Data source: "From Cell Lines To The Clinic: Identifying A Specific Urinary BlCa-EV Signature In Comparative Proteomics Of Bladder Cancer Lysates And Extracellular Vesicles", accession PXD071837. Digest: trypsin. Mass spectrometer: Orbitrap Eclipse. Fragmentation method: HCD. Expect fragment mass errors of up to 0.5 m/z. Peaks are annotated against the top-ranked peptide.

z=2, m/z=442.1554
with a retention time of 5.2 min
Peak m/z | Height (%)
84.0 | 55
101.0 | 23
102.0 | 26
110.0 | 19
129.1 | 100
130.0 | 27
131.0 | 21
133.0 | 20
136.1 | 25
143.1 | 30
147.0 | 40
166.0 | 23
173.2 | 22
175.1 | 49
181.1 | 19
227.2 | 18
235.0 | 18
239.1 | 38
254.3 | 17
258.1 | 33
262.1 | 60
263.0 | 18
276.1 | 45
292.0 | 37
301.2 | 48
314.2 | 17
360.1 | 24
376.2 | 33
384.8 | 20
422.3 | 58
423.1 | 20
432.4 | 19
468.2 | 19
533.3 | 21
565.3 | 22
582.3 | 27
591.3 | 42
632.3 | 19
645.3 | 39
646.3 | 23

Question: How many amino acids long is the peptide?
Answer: It has 7 residues.

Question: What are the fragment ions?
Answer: 175.1 [y1], 262.1 [y2], 422.3 [y3], 582.3 [y4], 292.0 [y4 2+], 565.3 [y4-NH3], 102.0 [a1], 423.1 [y3 iso1]

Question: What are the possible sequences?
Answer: EGDC(cam)C(cam)SR (98%)

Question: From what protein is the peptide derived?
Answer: Methylthioribulose-1-phosphate dehydratase (APIP, Q96GX9), residues 8 to 14.

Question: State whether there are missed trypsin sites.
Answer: The peptide contains none.